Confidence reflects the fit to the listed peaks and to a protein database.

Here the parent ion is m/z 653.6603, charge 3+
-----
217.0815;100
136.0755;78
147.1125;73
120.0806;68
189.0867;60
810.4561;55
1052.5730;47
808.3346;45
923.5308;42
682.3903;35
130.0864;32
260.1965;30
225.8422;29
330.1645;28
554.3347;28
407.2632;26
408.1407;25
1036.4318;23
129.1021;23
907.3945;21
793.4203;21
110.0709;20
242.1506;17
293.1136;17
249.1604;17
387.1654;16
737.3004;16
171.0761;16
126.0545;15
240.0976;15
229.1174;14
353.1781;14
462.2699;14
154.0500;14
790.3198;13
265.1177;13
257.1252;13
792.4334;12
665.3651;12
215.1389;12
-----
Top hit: SEIYEDAVELQQFFIK (firm, 99%)
Mods: none
Elemental formula: C91H135N19O29
Precursor error: -4.2 ppm
Share of listed intensity explained: 83%
Cleavages seen: 12 of 15
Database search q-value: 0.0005
Protein: Protein polybromo-1 (PBRM1, Q86U86)
Species: Homo sapiens
Peptide ends: one end was not made by the enzyme
Peak assignments:
- 120.0806: imm(F)
- 129.1021: y1-H2O
- 130.0864: y1-NH3
- 136.0755: imm(Y)
- 147.1125: y1
- 189.0867: a2
- 217.0815: b2
- 229.1174: internal VE
- 242.1506: internal LQ
- 257.1252: internal QQ
- 260.1965: y2
- 265.1177: internal YE-CO
- 293.1136: internal YE
- 330.1645: b3
- 407.2632: y3
- 408.1407: internal YED
- 462.2699: y7^2
- 554.3347: y4
- 665.3651: y5-NH3
- 682.3903: y5
- 737.3004: b6
- 790.3198: b7-H2O
- 793.4203: y6-NH3
- 808.3346: b7
- 810.4561: y6
- 907.3945: b8
- 923.5308: y7
- 1052.5730: y8

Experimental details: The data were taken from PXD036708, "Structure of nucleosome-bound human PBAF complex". The material is from Homo sapiens. The sample: strain: Expi293F; material: purified recombinant PBAF complex bound to acetylated nucleosome; treatment: DSS cross-linking with ADP-BeF3. Digestion protease: trypsin. Fragmentation: HCD; instrument: Q Exactive.